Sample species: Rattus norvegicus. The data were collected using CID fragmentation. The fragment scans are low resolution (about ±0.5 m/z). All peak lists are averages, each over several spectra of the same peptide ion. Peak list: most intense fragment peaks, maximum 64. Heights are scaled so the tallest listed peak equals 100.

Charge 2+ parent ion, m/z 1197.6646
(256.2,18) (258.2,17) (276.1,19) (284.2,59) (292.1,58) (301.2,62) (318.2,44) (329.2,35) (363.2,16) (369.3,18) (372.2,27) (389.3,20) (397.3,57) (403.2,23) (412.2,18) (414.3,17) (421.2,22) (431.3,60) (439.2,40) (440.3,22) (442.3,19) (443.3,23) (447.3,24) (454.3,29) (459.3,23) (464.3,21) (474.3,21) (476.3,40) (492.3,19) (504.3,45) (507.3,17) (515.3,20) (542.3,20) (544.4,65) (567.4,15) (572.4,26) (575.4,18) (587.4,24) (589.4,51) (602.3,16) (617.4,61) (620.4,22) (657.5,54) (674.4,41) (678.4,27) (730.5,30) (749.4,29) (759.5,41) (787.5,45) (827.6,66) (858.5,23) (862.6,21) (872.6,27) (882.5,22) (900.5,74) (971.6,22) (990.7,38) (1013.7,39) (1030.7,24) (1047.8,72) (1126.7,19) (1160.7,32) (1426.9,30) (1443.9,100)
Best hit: ASGIYQFLAPWIGYGLLLLNGK
Posterior probability: 0.99
Next best: nothing close
Monoisotopic mass: 2393.3147 Da; Bond coverage: 12 of 21; Species: Rattus norvegicus; Order not fixed by the main ion series: A1-I4, F7-A9, P10-W11, G15-L16, N20-K22
Peak assignments: y13 1443.9 | y10 1047.8 | y8 827.6 | y5 544.4 | a4 or y3-NH3 301.2 | y4 431.3 | y6 657.5 | y3 318.2 | y9 990.7 | b4 329.2 | y11 1160.7 | b7-H2O 749.4 | y10-NH3 or b10-H2O 1030.7 | b6 620.4 | b8-H2O 862.6 | a5 464.3 | b5-H2O 474.3 | b5 492.3 | y4-NH3 414.3 | b6-H2O 602.3